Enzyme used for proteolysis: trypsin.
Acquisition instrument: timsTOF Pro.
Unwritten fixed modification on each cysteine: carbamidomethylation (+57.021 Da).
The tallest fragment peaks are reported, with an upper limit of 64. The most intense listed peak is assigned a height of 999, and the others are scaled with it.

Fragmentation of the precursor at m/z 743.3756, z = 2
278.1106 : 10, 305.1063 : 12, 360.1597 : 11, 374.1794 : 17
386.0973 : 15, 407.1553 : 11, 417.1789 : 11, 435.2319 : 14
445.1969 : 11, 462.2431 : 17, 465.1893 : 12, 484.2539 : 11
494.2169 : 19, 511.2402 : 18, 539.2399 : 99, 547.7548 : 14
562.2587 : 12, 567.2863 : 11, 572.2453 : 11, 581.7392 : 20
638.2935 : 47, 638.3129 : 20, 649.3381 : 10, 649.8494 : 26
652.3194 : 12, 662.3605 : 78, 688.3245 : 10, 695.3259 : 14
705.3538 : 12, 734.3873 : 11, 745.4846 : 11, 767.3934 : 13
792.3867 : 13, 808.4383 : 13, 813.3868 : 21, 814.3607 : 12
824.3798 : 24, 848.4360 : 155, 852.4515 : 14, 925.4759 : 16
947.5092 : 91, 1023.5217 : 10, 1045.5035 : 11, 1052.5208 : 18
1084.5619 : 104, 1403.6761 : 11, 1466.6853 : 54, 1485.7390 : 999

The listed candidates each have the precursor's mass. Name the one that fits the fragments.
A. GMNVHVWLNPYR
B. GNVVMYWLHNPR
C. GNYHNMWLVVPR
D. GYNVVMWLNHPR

Answer: A

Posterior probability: 0.99
Ion assignments:
1485.7390 prec
848.4360 y6
1084.5619 y8
539.2399 b5
947.5092 y7
662.3605 y5
824.3798 b7
638.3129 b6
511.2402 a5
435.2319 y3
649.3381 y10(2+)